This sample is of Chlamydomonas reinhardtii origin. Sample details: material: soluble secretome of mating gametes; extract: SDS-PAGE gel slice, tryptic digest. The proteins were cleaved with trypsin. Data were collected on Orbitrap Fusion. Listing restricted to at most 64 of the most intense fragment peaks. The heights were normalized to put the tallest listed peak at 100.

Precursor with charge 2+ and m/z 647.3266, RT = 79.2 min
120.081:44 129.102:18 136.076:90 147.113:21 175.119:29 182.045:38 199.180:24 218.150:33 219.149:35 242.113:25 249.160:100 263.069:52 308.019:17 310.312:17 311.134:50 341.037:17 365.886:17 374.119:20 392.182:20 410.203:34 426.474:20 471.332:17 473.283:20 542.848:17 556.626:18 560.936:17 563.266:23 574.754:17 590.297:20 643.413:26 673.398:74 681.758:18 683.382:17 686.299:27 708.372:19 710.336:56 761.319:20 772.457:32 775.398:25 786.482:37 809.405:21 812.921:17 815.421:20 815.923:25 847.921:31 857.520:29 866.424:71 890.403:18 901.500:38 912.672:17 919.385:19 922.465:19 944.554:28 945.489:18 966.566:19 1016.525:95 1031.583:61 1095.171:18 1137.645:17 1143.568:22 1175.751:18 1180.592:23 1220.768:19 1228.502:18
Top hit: DM(+15.99)SSALSLANIR - firm, 99%
Formula: C52H92N16O20S; Share of listed intensity explained: 17%; From protein: chorismate mutase (CHLRE_03g155200v5, A8J7L1); Protein's organism: Chlamydomonas reinhardtii; Precursor neutral mass: 1292.639 Da; Order taken from the database: D1-M2, S7-L8, A9-I11
Assigned peaks:
120.081 44 n/a
129.102 18 n/a
136.076 90 n/a
147.113 21 n/a
175.119 29 y1
182.045 38 n/a
199.180 24 n/a
218.150 33 n/a
219.149 35 n/a
242.113 25 n/a
249.160 100 n/a
263.069 52 b2
308.019 17 n/a
310.312 17 n/a
311.134 50 n/a
341.037 17 n/a
365.886 17 n/a
374.119 20 n/a
392.182 20 n/a
410.203 34 n/a
426.474 20 n/a
471.332 17 n/a
473.283 20 y4
542.848 17 n/a
556.626 18 n/a
560.936 17 n/a
563.266 23 n/a
574.754 17 n/a
590.297 20 n/a
643.413 26 n/a
673.398 74 y6
681.758 18 n/a
683.382 17 n/a
686.299 27 n/a
708.372 19 n/a
710.336 56 n/a
761.319 20 n/a
772.457 32 n/a
775.398 25 n/a
786.482 37 y7
809.405 21 n/a
812.921 17 n/a
815.421 20 n/a
815.923 25 n/a
847.921 31 n/a
857.520 29 y8
866.424 71 n/a
890.403 18 n/a
901.500 38 n/a
912.672 17 n/a
919.385 19 n/a
922.465 19 n/a
944.554 28 y9
945.489 18 n/a
966.566 19 n/a
1016.525 95 n/a
1031.583 61 y10
1095.171 18 n/a
1137.645 17 n/a
1143.568 22 n/a
1175.751 18 n/a
1180.592 23 n/a
1220.768 19 n/a
1228.502 18 n/a